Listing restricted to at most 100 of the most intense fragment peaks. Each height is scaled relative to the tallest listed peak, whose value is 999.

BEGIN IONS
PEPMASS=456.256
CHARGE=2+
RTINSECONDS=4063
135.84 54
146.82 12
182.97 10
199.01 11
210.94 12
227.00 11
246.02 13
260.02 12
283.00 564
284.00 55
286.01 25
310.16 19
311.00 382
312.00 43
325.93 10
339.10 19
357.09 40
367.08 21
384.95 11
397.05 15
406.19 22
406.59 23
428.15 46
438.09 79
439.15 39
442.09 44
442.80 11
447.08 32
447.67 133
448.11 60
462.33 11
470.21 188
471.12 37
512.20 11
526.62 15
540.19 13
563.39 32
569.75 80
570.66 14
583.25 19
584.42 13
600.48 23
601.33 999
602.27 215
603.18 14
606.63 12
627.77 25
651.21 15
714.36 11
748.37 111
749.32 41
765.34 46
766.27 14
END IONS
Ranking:
  YFMPILK, probability 0.98
Modified residues: none | Calculated monoisotopic mass: 910.4986 Da | Explained intensity: 70% | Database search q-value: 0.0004 | Observed mass: 910.497 Da | Order not fixed by the main ion series: P4-L6
Labelled peaks: 470.21 [y4]; 601.33 [y5]; 748.37 [y6]; 311.00 [b2]; 442.09 [b3]; 765.34 [b6]; 283.00 [a2]; 471.12 [y4+i]; 602.27 [y5+i]; 749.32 [y6+i]; 766.27 [b6+i]

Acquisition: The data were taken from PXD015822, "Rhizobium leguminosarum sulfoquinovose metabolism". The sample originates from Rhizobium cf. leguminosarum. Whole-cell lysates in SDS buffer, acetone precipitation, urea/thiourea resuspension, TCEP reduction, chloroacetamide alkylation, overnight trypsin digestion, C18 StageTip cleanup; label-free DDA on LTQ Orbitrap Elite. Experimental condition: material: whole cell lysate; treatment: sulfoquinovose. The protease used was trypsin. The mass spectrometer used was LTQ Orbitrap Elite, with CID as the fragmentation method. MS2 resolution: low (0.5 m/z tolerance).